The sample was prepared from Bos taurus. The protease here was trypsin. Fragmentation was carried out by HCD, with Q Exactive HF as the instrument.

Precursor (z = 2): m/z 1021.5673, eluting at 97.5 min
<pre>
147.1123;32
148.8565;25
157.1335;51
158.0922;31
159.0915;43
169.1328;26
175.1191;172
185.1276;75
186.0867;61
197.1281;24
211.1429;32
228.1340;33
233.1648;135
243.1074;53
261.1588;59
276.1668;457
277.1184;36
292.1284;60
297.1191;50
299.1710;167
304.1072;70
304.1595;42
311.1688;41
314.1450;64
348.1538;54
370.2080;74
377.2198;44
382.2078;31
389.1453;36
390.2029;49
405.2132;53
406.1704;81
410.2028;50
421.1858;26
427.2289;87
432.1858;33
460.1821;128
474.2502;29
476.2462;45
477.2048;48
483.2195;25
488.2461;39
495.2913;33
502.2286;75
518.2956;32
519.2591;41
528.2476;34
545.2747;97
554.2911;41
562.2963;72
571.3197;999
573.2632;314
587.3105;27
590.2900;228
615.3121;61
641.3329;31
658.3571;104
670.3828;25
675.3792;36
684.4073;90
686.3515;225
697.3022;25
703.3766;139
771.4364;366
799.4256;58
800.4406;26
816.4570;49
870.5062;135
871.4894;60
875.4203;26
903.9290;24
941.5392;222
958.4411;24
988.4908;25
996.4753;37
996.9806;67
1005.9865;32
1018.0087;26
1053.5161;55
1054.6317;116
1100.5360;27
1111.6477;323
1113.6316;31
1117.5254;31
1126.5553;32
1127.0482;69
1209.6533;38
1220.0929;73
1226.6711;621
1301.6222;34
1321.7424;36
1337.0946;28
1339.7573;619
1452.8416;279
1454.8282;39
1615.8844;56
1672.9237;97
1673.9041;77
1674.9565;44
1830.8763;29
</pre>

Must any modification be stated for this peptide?
Yep: deamidation on N9.

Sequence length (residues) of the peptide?
Peptide length = 20 residues.

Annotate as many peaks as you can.
175.1191 y1, 304.1595 y2, 571.3197 y5, 684.4073 y6, 771.4364 y7, 870.5062 y8, 941.5392 y9, 1054.6317 y10, 1111.6477 y11, 1226.6711 y12, 1339.7573 y13, 670.3828 y13^2+, 1452.8416 y14, 1615.8844 y15, 1672.9237 y16, 185.1276 b2, 299.1710 b3, 370.2080 b4, 427.2289 b5, 590.2900 b6, 703.3766 b7, 816.4570 b8, 158.0922 y1-NH3, 554.2911 y5-NH3, 1209.6533 y12-NH3, 1321.7424 y13-H2O, 410.2028 b5-NH3, 573.2632 b6-NH3, 686.3515 b7-NH3, 799.4256 b8-NH3, 157.1335 a2, 562.2963 a6, 675.3792 a7, 186.0867 internal NA, 211.1429 internal IP, 228.1340 internal LN, 243.1074 internal NAG, 292.1284 internal AGY, 405.2132 internal AGYI, 406.1704 internal NAGY

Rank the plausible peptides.
ALNAGYILN(+0.98)GLAVSIPGLER [very strong, 99%]